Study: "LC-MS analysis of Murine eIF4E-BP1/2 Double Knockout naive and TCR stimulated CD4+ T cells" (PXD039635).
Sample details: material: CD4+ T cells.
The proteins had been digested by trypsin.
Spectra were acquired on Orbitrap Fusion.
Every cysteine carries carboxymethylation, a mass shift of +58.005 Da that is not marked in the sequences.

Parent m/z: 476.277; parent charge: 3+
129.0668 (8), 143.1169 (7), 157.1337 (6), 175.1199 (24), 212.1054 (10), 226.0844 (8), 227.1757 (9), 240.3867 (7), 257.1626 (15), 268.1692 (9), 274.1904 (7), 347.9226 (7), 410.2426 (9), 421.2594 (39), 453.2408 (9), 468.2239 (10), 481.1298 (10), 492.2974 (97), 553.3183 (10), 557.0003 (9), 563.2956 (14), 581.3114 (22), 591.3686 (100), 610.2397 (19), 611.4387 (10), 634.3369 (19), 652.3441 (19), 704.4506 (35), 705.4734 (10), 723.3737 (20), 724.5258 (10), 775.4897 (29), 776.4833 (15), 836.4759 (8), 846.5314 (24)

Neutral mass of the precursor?
1425.809 Da [(m/z − 1.00728) × 3].

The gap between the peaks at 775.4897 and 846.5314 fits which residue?
The spacing of 71.0417 matches alanine (A), whose residue mass is 71.0371.

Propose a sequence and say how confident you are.
AGAGGPGLAALVAFVR
Probability: 0.99

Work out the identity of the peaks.
591.3686 y5; 492.2974 y4; 421.2594 y3; 704.4506 y6; 775.4897 y7; 175.1199 y1; 846.5314 y8; 581.3114 b8; 723.3737 b10; 652.3441 b9; 634.3369 b9-H2O; 257.1626 y2-NH3; 563.2956 b8-H2O; 212.1054 int. GGP; 553.3183 a8; 468.2239 b7; 268.1692 int. PGL; 410.2426 int. PGLAA; 129.0668 b2; 836.4759 b11; 274.1904 y2

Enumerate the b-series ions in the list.
b2, b7, b8, b9, b10 and b11.

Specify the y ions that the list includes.
y1, y2, y3, y4, y5, y6, y7 and y8.

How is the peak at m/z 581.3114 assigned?
The peak at m/z 581.3114 is the ion b8, which here means the first 8 residues (AGAGGPGL), charge 1+.

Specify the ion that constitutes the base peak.
The annotation at m/z 591.3686 is y5, which stands for the last 5 residues (VAFVR), charge 1+.